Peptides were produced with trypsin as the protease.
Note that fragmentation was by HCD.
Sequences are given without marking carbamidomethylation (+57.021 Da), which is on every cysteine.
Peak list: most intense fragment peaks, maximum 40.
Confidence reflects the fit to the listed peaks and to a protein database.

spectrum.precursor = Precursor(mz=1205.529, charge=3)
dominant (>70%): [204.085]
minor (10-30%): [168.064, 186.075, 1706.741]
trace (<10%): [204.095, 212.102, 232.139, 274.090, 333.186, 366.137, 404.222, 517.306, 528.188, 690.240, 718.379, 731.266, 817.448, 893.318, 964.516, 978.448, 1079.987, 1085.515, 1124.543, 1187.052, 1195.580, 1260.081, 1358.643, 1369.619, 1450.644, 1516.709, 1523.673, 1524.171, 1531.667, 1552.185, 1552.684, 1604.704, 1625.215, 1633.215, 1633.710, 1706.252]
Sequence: ITPNNN(HexNAc4Hex3Fuc1)GTYACFVSNLATGR, 90%
Modified residues: an N-glycan of composition HexNAc4Hex3Fuc1 on N6
Molecular formula: C148H236N32O70S
Theoretical neutral mass: 3613.5612 Da
Matched intensity: 77%
Order not shown by the fragments: I1-T2, P3-N6, G7-T8, S14-N15, G19-R20
Explained peaks: 168.064 oxonium HexNAc-2H2O | 186.075 oxonium HexNAc-H2O | 204.085 oxonium HexNAc | 212.102 int. PN | 232.139 y2 | 333.186 y3 | 366.137 oxonium HexHexNAc | 404.222 y4 | 517.306 y5 | 528.188 oxonium Hex2HexNAc | 718.379 y7 | 817.448 y8 | 964.516 y9 | 978.448 y18++ | 1085.515 Y0++ | 1124.543 y10 | 1187.052 Y1++ | 1195.580 y11 | 1260.081 Y1+Fuc++ | 1358.643 y12 | 1369.619 Y3++ | 1450.644 Y4++ | 1516.709 y14 | 1531.667 Y5++